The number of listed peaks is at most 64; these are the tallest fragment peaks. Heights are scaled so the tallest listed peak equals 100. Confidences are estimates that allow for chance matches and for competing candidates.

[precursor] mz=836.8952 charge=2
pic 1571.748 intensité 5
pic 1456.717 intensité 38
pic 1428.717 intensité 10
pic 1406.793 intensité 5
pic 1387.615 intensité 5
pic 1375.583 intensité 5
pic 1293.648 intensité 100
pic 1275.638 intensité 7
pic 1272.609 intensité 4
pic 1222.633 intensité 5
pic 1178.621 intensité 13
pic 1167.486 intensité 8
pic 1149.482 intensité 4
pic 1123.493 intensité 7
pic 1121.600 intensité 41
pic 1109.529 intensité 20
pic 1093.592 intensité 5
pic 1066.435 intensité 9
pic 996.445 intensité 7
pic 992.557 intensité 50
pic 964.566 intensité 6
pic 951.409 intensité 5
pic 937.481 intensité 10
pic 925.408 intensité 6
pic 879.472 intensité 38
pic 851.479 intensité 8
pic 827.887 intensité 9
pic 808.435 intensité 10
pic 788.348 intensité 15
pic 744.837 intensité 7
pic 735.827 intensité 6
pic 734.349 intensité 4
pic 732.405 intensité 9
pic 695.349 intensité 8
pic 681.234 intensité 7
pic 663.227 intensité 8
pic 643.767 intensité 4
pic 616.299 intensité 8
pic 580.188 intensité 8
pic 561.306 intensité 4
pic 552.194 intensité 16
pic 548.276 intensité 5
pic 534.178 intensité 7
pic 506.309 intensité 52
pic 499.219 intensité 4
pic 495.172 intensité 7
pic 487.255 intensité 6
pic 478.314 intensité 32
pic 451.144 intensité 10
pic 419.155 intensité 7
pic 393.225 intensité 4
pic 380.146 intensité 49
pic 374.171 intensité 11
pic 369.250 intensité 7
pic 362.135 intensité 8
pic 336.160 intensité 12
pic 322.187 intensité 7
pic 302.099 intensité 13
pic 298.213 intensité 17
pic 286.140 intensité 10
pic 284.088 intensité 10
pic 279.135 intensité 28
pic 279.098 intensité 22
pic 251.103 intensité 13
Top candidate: AVDVYGEIAQQYGPY, probability 75%
Peak assignments: 279.135 = y2, 286.140 = b3, 336.160 = y3, 499.219 = y4, 548.276 = b5, 734.349 = b7, 827.887 = prec-H2O^2+

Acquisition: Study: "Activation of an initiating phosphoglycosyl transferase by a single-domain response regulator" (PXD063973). Organism of origin: Myxococcus xanthus DK 1622. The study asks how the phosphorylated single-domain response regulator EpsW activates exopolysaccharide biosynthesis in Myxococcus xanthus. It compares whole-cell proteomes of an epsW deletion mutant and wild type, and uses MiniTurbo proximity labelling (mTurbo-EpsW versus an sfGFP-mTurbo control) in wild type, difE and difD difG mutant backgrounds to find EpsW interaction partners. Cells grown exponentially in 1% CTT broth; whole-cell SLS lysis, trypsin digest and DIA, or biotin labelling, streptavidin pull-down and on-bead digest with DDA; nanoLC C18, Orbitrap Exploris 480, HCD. The sample: strain: DK1622 background; material: cells. The digest was prepared with trypsin. Fragmentation: HCD; instrument: Orbitrap Exploris 480.